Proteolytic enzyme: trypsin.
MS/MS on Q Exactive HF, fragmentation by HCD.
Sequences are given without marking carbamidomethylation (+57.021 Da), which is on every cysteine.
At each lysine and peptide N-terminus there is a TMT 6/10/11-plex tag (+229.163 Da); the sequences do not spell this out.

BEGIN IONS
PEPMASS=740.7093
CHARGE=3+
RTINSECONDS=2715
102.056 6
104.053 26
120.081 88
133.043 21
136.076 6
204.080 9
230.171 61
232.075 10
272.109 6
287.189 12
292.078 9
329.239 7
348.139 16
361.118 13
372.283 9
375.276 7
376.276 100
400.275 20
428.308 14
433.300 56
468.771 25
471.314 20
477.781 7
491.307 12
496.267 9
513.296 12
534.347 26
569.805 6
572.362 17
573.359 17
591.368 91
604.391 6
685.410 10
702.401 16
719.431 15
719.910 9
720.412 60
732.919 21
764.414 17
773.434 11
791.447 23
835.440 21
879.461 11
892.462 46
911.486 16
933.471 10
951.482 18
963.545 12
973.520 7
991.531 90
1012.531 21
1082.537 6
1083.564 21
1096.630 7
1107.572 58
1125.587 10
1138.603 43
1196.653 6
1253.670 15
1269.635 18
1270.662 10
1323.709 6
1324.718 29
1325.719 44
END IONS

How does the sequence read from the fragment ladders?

Precursor: m/z 740.7093; charge: 3+; neutral mass: 2219.106 Da.

Series: y; read from: C-terminus; start: water plus a proton (19.018):
y1 376.276: +357.258 = K(+229.16)
y2 433.300: +57.024 = G
y3 534.347: +101.047 = T
y? 791.447: +257.100 = a mass that would fit A + W, or C(+57.02) + P, or E + Q
y? 951.482: +160.035 = C(+57.02)
From: last y ion; to: whole peptide (MH+); difference: 1268.63 = unidentified residues

b ions read from the N-terminal end; the starting point is a proton (1.007):
b1 329.239: +328.232 = V with the terminal +229.16
b2 428.308: +99.069 = V
b3 591.368: +163.060 = Y
b4 720.412: +129.044 = E
b5 835.440: +115.028 = a gap consistent with D
b6 892.462: +57.022 = G
b7 991.531: +99.069 = V
b8 1138.603: +147.072 = F
b9 1269.635: +131.032 = M

From these steps alone: VVYE[gap 115.028]GVFMC[gap 257.100]TGK.

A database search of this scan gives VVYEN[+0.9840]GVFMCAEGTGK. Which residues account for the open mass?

N[+0.9840] accounts for the 115.028 gap (calc. 115.027).
AEG accounts for the 257.100 gap (calc. 257.101).
Total: 2219.101 Da calculated, 2219.106 Da from the precursor.

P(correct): 0.98
Assigned peaks: 376.276 y1, 433.300 y2, 534.347 y3, 791.447 y6, 951.482 y7, 329.239 b1, 428.308 b2, 591.368 b3, 720.412 b4, 835.440 b5, 892.462 b6, 991.531 b7, 1138.603 b8, 1269.635 b9, 773.434 y6-H2O, 933.471 y7-H2O, 573.359 b3-H2O, 702.401 b4-H2O, 973.520 b7-H2O, 204.080 internal-CA-CO, 232.075 internal-CA, 292.078 internal-MC, 361.118 internal-CAE, 102.056 imm. E, 104.053 imm. M, 120.081 imm. F, 133.043 imm. C(cam), 136.076 imm. Y, 230.171 whole tag